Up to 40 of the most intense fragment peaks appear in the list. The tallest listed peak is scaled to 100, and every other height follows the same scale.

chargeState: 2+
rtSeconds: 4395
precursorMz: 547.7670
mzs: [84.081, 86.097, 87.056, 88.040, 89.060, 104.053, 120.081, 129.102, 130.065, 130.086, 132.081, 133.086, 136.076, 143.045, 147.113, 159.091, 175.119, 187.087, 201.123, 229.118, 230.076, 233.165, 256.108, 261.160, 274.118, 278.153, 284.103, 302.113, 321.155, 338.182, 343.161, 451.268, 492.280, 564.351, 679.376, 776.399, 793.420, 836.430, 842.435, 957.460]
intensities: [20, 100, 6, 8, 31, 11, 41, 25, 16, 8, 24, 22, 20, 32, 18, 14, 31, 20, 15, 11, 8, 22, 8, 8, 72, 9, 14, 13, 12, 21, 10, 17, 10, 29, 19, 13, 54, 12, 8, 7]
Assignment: DWNDLIYR, probability 99%
Modified residues: none
Theoretical neutral mass: 1093.5193 Da
Mass error: +0.2 ppm
Bonds covered: 6 of 7
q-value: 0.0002
Organism: Dreissena polymorpha
Measured neutral mass: 1093.519 Da
Fragment matches: 86.097: immonium L/I | 87.056: immonium N | 88.040: a1 | 136.076: immonium Y | 159.091: immonium W | 175.119: y1 | 201.123: internal-DL-CO | 229.118: internal-DL | 230.076: internal-ND | 274.118: a2 | 284.103: b2-H2O | 302.113: b2 | 321.155: y2-NH3 | 338.182: y2 | 343.161: internal-NDL | 451.268: y3 | 564.351: y4 | 679.376: y5 | 776.399: y6-NH3 | 793.420: y6

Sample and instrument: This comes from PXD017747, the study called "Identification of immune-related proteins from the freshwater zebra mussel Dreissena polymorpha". Organism: Dreissena polymorpha. The peptides result from digestion with trypsin. These spectra were measured on Q Exactive HF.